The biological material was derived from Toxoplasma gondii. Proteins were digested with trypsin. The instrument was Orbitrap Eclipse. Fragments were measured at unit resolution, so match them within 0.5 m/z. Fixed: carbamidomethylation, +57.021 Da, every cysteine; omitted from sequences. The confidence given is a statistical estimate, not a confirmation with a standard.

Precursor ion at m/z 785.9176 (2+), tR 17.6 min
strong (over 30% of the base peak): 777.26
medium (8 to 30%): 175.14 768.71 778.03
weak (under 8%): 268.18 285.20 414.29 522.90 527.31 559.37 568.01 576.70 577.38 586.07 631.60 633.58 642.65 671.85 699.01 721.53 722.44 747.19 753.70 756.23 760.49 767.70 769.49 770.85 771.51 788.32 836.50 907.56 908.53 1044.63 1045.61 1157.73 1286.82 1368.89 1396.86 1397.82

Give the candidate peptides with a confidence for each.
{"QRELHASSSSSLLR": 0.99}

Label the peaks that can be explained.
ion	m/z
p-H2O++	777.26
y1	175.14
y9	907.56
y12	1286.82
b13	1396.86
y10++	522.90
y10	1044.63
b13++	699.01
y11	1157.73
y8	836.50
b2	285.20
b13 isotope	1397.82
b2-NH3	268.18
a13	1368.89
y9 isotope	908.53
b3	414.29
b4	527.31
y10 isotope	1045.61

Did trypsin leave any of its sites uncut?
The chain stayed uncut after R2, which makes 1.

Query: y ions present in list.
y1, y8, y9, y10, y11 and y12.